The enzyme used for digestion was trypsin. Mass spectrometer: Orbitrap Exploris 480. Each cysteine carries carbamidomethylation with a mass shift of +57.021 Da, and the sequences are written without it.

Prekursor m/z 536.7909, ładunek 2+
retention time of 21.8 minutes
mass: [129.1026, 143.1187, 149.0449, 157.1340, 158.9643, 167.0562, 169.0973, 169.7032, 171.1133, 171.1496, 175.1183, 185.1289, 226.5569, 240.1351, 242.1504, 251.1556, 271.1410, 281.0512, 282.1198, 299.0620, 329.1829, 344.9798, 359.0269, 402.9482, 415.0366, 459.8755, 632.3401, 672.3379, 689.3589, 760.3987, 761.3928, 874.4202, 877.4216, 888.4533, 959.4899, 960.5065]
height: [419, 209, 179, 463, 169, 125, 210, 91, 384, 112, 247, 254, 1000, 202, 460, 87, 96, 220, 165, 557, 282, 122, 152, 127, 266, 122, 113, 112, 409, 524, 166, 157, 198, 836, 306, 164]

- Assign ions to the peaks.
  157.1340 (a2), 175.1183 (y1), 185.1289 (b2), 242.1504 (b3), 271.1410 (internal-AGAA), 329.1829 (internal-TNL), 632.3401 (y5), 672.3379 (y6-17), 689.3589 (y6), 760.3987 (y7), 888.4533 (y9), 959.4899 (y10)

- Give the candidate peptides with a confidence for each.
  LAGAAGTNLER
Probability: 0.99
Could also be: none close

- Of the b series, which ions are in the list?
  b2 and b3.